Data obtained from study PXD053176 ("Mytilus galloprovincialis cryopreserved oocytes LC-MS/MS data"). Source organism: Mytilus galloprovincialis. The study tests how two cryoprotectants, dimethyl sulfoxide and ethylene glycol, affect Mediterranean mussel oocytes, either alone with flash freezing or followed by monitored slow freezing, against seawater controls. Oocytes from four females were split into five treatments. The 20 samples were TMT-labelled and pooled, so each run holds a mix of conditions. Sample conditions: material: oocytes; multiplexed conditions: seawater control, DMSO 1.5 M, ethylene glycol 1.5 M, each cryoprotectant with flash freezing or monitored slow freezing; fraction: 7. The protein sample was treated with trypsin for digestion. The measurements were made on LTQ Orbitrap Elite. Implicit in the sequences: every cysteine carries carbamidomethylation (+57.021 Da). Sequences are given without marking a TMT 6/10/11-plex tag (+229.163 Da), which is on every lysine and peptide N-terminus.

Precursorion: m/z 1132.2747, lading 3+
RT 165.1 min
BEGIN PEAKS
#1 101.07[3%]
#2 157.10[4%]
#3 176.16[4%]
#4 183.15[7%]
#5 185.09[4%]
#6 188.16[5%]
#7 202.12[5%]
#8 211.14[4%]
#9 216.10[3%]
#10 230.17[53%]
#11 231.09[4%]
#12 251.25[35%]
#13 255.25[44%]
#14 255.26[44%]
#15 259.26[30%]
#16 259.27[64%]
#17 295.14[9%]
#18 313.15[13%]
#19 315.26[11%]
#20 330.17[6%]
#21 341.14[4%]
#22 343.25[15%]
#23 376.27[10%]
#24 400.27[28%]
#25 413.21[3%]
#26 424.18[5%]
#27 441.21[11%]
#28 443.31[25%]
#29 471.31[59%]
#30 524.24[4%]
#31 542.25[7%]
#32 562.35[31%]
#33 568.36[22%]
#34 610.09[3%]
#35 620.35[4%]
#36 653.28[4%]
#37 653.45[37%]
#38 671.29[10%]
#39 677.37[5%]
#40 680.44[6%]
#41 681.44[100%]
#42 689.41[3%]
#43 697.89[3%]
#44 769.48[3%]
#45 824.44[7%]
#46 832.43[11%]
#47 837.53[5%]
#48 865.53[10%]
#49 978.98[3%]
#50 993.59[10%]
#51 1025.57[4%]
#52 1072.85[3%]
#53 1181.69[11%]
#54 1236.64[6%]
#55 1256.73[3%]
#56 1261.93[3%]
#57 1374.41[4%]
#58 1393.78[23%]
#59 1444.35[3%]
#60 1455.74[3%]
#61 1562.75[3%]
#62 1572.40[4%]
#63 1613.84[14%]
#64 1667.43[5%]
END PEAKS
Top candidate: LGAPIPSQQTEVSMLGYPDKFDWK
Assignment confidence: 0.99
Modifications: only the fixed ones | Formula: C148[13C]12H247N32[15N]3O43S | Calculated mass: 3393.8251 Da | Mass error: -6.7 ppm | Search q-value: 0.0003 | Precursor neutral mass: 3393.802 Da
Identified fragments:
- Imm-Q, 101.07
- internal-PS-CO, 157.10
- internal-PI-CO, 183.15
- internal-PS, 185.09
- internal-PI, 211.14
- internal-SQ, 216.10
- intact tag, 230.17
- internal-TE, 231.09
- internal-PSQ-H2O, 295.14
- internal-PSQ, 313.15
- a1, 315.26
- b1, 343.25
- y1, 376.27
- b2, 400.27
- internal-PSQQ, 441.21
- a3, 443.31
- b3, 471.31
- internal-PSQQT, 542.25
- y2, 562.35
- b4, 568.36
- internal-DKF, 620.35
- a5, 653.45
- internal-PSQQTE, 671.29
- y3, 677.37
- b5, 681.44
- y4, 824.44
- internal-PDKFD, 832.43
- a7, 837.53
- b7, 865.53
- b8, 993.59
- y5, 1181.69
- y7, 1393.78